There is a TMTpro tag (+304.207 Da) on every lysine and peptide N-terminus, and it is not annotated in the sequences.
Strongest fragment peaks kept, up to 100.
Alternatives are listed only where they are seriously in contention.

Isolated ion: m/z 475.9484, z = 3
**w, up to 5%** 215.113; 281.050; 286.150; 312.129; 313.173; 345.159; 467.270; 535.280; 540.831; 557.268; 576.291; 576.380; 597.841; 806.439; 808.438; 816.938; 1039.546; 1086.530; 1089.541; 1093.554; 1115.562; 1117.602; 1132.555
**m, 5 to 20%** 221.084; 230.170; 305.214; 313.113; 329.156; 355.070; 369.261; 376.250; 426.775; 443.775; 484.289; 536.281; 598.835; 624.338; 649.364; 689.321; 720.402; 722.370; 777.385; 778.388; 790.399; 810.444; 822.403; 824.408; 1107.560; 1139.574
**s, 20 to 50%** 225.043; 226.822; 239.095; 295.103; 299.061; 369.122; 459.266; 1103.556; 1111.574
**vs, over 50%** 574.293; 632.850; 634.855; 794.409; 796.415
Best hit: KN[Deamidated]DINGR (0.99)
Molecular formula: C48[13C]14H106N14[15N]4O19
Mass error: +0.1 ppm
Share of listed intensity explained: 17%
Cleavages seen: 4 of 6
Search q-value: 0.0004
Protein: Chaperonin GroEL (groEL, Q6MRI1)
Position in protein: 338-344
Measured neutral mass: 1424.823 Da
Peak assignments: {"459.266": "y4", "574.293": "y5", "689.321": "y6", "369.261": "b1²⁺", "426.775": "b2²⁺", "484.289": "b3²⁺", "540.831": "b4²⁺", "215.113": "y2-NH3", "329.156": "y3-NH3", "557.268": "y5-NH3", "305.214": "cleaved tag"}

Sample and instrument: The sample was digested using trypsin. Recorded on Orbitrap Fusion Lumos.